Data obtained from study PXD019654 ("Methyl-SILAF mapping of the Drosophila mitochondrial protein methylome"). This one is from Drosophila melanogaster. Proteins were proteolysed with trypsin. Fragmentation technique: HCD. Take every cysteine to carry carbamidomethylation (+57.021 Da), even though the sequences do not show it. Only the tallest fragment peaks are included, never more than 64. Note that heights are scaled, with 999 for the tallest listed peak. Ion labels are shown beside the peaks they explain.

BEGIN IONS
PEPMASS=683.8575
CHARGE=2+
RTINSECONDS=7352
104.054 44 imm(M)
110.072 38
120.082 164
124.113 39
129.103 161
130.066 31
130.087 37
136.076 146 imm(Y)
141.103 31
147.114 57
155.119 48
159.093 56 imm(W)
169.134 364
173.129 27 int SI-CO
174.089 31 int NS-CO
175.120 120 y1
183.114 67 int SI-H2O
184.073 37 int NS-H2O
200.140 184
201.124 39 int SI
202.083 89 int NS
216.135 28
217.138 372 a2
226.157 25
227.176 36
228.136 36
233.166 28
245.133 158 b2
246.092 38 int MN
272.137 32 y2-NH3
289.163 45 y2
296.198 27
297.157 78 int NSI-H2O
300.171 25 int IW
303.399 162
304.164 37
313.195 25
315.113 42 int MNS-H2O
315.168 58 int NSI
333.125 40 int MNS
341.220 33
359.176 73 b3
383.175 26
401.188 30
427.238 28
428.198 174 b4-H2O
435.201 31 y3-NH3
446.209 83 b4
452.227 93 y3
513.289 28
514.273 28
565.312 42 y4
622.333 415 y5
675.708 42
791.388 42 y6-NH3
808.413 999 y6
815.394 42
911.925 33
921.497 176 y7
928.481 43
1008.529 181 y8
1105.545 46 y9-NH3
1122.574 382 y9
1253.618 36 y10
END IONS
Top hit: LMNSIWGLYNR
Certainty: 0.90
Calculated monoisotopic mass: 1365.6863 Da; Share of listed intensity explained: 70%; Bonds covered: 10 of 10; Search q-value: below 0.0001; Protein: GEO09367p1 (141315_at, Q95RA0); Position in protein: 102-112; Precursor neutral mass: 1365.700 Da; Residues the ladder does not order: none